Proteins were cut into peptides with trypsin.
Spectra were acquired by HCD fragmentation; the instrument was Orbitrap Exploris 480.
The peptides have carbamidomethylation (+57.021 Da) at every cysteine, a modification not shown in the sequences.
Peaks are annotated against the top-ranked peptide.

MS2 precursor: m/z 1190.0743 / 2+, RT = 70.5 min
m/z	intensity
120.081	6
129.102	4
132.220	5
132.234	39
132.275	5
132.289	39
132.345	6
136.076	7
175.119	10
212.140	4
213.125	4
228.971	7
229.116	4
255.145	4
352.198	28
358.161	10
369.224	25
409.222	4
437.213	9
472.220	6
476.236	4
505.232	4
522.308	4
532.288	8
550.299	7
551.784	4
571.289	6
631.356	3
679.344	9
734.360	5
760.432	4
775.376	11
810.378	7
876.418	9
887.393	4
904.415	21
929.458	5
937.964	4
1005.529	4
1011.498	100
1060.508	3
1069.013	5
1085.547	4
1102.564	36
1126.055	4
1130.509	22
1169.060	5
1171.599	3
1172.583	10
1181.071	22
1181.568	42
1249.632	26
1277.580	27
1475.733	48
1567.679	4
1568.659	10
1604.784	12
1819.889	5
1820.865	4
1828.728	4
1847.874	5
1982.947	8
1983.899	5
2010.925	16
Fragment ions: [(175.119, "y1 +R"), (369.224, "y3 +PP"), (532.288, "y4 +Y"), (631.356, "y5 +V"), (1102.564, "y9"), (551.784, "y9^2"), (1249.632, "y10 +F"), (1475.733, "y12 +PE"), (1604.784, "y13 +E"), (937.964, "y15^2 +NR"), (1011.498, "y16^2 +F"), (1069.013, "y17^2 +D"), (358.161, "b3 +(ac)-SLD"), (505.232, "b4 +F"), (775.376, "b6 +NR"), (904.415, "b7 +E"), (1130.509, "b9 +PE"), (1277.580, "b10 +F"), (1847.874, "b15"), (2010.925, "b16 +Y"), (255.145, "y2-17"), (352.198, "y3-17"), (1085.547, "y9-17"), (929.458, "y15-17^2"), (1060.508, "y17-17^2"), (887.393, "b7-17"), (876.418, "a7"), (1181.071, "parent-18^2"), (1181.568, "parent-17^2"), (229.116, "LD internal"), (472.220, "PPYN internal"), (571.289, "PPYNV internal"), (120.081, "imm(F)"), (136.076, "imm(Y)")]
Peptide call: (ac)-SLDFNREPEFPPYNVYPPR - 0.99
PTMs: acetylation on the N-terminus
Formula: C111H155N27O32
Calculated monoisotopic mass: 2378.1331 Da
Precursor error: +0.4 ppm
Matched intensity: 70%
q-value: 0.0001